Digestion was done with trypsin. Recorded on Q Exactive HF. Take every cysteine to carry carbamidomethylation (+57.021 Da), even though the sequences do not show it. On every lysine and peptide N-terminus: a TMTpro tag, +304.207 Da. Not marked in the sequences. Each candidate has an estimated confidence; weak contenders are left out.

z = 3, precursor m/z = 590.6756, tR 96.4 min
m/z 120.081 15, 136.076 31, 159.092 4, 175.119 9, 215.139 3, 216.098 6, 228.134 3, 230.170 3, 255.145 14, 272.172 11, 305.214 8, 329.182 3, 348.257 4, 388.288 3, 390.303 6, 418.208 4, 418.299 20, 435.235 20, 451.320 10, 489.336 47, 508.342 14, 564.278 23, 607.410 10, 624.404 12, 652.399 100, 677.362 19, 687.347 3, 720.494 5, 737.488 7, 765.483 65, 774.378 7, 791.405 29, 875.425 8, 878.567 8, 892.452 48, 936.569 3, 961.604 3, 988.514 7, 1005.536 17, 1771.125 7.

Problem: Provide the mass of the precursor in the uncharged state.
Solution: Taking the proton mass 1.00728 off the m/z and then multiplying by 3 gives 1769.005 Da.

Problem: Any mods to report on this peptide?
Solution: Nope.

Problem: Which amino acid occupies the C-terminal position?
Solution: Residue: arginine (R).

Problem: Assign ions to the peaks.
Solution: 136.08 = imm(Y) | 175.12 = y1 | 215.14 = internal LT | 216.10 = internal TN | 228.13 = internal NL | 255.15 = y2-NH3 | 272.17 = y2 | 305.21 = cleaved tag | 329.18 = internal LTN | 390.30 = a1 | 418.21 = y3-NH3 | 418.30 = b1 | 435.24 = y3 | 489.34 = b2 | 564.28 = y4 | 624.40 = a3 | 652.40 = b3 | 677.36 = y5 | 737.49 = a4 | 765.48 = b4 | 774.38 = y6-NH3 | 791.41 = y6 | 875.43 = y7-NH3 | 878.57 = b5 | 892.45 = y7 | 961.60 = b6-H2O | 988.51 = y8-NH3 | 1005.54 = y8

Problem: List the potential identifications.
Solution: IAYLLTNLEYPR
How sure: very strong
Could also be: n/a

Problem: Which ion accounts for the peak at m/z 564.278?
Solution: That peak, m/z 564.278, is y4: the last 4 residues (EYPR), charge 1+.